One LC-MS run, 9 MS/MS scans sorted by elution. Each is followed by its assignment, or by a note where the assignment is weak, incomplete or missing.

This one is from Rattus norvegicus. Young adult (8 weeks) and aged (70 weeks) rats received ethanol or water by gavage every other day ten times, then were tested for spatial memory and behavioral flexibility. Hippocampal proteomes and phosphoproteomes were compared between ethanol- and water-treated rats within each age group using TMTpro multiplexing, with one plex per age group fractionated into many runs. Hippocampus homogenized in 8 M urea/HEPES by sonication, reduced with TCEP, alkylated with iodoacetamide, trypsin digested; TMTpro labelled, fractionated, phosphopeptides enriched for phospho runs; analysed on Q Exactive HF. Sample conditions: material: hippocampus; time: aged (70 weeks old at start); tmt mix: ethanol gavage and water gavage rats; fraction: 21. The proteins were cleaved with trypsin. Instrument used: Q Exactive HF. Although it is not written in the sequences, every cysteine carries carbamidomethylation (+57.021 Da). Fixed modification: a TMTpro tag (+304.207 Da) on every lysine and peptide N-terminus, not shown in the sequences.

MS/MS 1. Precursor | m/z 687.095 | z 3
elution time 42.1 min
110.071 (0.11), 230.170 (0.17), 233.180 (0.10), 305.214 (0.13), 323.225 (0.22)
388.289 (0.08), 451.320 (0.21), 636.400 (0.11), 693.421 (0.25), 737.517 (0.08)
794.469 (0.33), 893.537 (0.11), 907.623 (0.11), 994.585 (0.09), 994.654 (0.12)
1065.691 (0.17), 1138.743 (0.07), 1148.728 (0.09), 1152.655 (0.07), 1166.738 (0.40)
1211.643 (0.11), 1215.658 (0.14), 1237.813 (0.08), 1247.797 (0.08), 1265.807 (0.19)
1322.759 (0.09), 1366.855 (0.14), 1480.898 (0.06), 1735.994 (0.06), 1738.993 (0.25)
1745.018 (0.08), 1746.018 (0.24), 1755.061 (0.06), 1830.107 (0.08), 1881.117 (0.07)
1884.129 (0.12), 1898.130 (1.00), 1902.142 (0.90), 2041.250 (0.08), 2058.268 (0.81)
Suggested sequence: KGLSATVTGGQK
Probability correct: 99%
Alternatives: none
Modifications: only the fixed ones
Share of listed intensity explained: 39%
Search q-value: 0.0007
Precursor neutral mass: 2058.263 Da
Peak labels: b6 (1166.738), y5 (794.469), y4 (693.421), y1 (451.320), b7 (1265.807), b5 (1065.691), b8 (1366.855), whole tag (305.214), b4 (994.654), y3 (636.400), b3 (907.623), y6 (893.537), y11 (1322.759), b6-18 (1148.728), y7 (994.585), b7-18 (1247.797), a7 (1237.813), b1 (737.517), a6 (1138.743), y9 (1152.655), b10 (1480.898)

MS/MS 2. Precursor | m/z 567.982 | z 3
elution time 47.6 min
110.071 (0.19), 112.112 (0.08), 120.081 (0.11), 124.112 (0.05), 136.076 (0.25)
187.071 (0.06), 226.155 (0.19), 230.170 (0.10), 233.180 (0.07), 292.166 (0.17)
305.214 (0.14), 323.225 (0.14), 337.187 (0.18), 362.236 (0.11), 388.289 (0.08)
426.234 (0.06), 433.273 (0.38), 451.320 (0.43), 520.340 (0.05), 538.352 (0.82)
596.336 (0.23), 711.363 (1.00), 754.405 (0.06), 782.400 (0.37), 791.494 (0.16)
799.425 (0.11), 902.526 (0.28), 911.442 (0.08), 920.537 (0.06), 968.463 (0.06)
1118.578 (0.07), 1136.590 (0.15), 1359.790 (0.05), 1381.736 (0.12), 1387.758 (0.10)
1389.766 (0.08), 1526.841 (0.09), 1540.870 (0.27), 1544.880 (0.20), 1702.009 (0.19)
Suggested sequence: GAYDAQ(-17.03)GTLSK
Probability correct: 75%
Alternatives: something unlisted 25%
Precursor neutral mass: 1700.924 Da
Peak labels: b4 (711.363), y2 (538.352), y1 (451.320), b2 (433.273), b5 (782.400), y6-18 (902.526), Y immonium (136.076), b3 (596.336), y5-18 (791.494), whole tag (305.214), b1 (362.236), y6 (920.537), a5 (754.405), internal-DA (187.071), y2-18 (520.340)

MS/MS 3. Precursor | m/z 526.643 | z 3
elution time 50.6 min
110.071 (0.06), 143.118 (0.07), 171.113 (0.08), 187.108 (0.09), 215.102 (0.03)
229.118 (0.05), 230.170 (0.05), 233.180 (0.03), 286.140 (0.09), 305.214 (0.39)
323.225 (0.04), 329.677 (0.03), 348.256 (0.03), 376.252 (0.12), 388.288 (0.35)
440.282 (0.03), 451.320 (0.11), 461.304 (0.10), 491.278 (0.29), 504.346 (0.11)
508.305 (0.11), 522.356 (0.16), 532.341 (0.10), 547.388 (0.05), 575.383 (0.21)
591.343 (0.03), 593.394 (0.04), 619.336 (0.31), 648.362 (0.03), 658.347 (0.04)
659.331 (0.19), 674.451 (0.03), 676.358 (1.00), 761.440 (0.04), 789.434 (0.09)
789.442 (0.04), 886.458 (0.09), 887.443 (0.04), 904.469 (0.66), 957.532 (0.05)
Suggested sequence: none found
Precursor neutral mass: 1576.907 Da

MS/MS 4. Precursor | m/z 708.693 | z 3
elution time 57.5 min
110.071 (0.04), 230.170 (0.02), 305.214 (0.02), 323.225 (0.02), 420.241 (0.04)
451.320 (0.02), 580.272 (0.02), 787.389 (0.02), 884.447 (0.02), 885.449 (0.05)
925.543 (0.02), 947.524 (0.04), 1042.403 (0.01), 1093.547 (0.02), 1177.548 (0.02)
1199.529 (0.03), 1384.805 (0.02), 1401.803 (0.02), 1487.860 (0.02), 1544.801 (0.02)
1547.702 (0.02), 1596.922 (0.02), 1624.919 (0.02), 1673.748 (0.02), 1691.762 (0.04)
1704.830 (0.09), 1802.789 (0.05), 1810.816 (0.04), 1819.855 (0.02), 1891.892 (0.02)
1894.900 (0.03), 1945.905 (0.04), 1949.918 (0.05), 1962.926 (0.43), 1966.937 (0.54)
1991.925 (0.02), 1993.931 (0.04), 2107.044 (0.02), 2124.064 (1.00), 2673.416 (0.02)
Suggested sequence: DCPSGQLDAAGFQK plus a sodium ion in place of a proton (+21.982 Da), site not determined
Probability correct: 40%
Alternatives: something unlisted 60%
Precursor neutral mass: 2123.057 Da
Peak labels: prec (2124.064), y13 (1704.830), b1 (420.241), b8 (1199.529), y6 (925.543), y12 (1544.801), y1 (451.320), b13 (1673.748), whole tag (305.214), b2 (580.272)

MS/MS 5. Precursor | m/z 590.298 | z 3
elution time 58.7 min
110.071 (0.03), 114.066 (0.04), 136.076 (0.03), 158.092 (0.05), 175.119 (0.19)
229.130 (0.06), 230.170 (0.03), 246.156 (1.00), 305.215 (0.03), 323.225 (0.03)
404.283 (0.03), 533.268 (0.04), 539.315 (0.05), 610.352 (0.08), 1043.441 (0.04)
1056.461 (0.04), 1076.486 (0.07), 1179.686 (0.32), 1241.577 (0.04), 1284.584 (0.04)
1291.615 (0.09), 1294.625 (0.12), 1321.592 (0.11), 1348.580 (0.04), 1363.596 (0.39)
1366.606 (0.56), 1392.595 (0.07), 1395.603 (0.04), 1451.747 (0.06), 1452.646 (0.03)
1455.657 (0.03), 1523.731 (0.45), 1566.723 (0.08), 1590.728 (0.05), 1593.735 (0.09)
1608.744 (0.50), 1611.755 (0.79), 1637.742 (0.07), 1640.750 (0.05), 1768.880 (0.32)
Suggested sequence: YAAVTQFEATDAR with a sodium ion in place of a proton (+21.982 Da) (unlocalised)
Probability correct: 40%
Alternatives: something unlisted 60%
Precursor neutral mass: 1767.872 Da
Peak labels: y2 (246.156), b11 (1523.731), prec (1768.880), y1 (175.119), b3 (610.352), y2-17 (229.130), y1-17 (158.092), b2 (539.315), y12-17 (1284.584), y9-17 (1043.441), y5 (533.268), whole tag (305.215), Y immonium (136.076)

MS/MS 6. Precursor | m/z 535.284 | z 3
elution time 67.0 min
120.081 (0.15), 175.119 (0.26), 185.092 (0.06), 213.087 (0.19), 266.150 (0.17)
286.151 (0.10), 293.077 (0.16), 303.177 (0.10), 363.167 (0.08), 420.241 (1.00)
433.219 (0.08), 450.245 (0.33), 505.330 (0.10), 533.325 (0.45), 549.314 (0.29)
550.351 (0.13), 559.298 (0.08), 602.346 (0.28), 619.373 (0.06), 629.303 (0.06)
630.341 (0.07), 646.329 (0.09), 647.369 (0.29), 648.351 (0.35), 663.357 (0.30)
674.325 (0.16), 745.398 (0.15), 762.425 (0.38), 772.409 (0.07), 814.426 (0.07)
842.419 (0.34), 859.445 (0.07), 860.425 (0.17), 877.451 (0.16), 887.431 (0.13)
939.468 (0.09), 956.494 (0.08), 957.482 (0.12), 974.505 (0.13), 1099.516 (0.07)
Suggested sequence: no reliable match
Precursor neutral mass: 1602.830 Da

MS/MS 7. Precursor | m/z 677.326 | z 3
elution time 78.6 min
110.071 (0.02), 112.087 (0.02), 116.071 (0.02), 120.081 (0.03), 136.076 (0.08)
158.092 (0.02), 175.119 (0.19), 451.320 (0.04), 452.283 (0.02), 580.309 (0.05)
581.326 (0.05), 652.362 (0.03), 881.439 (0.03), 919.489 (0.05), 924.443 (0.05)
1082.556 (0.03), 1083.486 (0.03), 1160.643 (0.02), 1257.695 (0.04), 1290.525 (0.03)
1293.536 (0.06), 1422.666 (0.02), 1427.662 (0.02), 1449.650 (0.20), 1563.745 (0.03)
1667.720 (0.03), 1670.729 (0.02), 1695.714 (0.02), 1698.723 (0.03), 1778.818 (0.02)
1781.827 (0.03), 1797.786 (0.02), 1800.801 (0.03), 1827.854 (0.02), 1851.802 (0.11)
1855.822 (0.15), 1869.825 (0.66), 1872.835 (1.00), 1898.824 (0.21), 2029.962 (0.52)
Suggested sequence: not identified
Precursor neutral mass: 2028.956 Da

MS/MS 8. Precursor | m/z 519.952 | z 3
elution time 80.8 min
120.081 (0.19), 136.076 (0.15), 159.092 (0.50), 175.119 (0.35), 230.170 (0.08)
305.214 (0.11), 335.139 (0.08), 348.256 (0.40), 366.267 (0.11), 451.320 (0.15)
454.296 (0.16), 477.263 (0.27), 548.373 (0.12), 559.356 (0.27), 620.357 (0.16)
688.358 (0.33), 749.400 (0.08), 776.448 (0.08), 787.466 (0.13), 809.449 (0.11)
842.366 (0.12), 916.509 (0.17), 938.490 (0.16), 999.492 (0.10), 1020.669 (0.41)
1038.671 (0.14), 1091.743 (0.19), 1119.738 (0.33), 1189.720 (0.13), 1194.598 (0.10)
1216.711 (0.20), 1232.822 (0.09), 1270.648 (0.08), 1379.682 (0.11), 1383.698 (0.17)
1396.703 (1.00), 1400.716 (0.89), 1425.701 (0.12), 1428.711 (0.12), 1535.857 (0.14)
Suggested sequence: SLDEIDLSALR with a sodium ion in place of a proton (+21.982 Da); the site is not settled
Probability correct: 90%
Alternatives: none
Precursor neutral mass: 1556.834 Da
Peak labels: y1 (175.119), y5 (559.356), b3 (620.357), y8 (938.490), y7 (809.449), whole tag (305.214), b6 (999.492), b4 (749.400), b9 (1270.648)

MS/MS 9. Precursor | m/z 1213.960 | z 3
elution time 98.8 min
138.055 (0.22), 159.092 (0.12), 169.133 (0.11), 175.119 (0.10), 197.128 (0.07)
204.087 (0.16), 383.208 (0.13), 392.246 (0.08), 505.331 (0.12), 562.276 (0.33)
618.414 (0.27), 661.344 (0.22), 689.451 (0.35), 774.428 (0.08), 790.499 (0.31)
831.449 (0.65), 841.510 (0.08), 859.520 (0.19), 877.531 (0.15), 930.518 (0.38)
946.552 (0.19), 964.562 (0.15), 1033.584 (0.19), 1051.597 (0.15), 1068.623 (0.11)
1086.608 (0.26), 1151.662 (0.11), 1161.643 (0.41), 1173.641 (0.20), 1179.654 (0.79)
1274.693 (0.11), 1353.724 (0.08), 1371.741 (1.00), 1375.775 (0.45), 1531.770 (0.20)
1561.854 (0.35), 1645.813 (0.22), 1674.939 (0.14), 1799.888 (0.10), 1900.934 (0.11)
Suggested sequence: SILATSSSQPVWLTAM(+15.99)NCPTSGVVGLVNCLR as its M+1 isotope
Probability correct: 98%
Alternatives: none
Modifications: oxidation on M16
Share of listed intensity explained: 94%
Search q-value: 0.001
Precursor neutral mass: 3638.858 Da (M+1 peak)
Peak labels: y13 (1371.741), b9 (1179.654), y7 (831.449), b11 (1375.775), b9-18 (1161.643), y8 (930.518), b4 (689.451), b12 (1561.854), y4 (562.276), b5 (790.499), b3 (618.414), y10 (1086.608), y5 (661.344), y15 (1645.813), y11 (1173.641), y14 (1531.770), b7-18 (946.552), b8-18 (1033.584), b6-18 (859.520), b6 (877.531), b8 (1051.597), b7 (964.562), b13 (1674.939), internal-PVW (383.208), W immonium (159.092), b2 (505.331), internal-PV-28 (169.133), a9 (1151.662), y12 (1274.693), y18-64 (1900.934), y1 (175.119), y17-64 (1799.888), b1 (392.246), y13-18 (1353.724), y6 (774.428), internal-PV (197.128)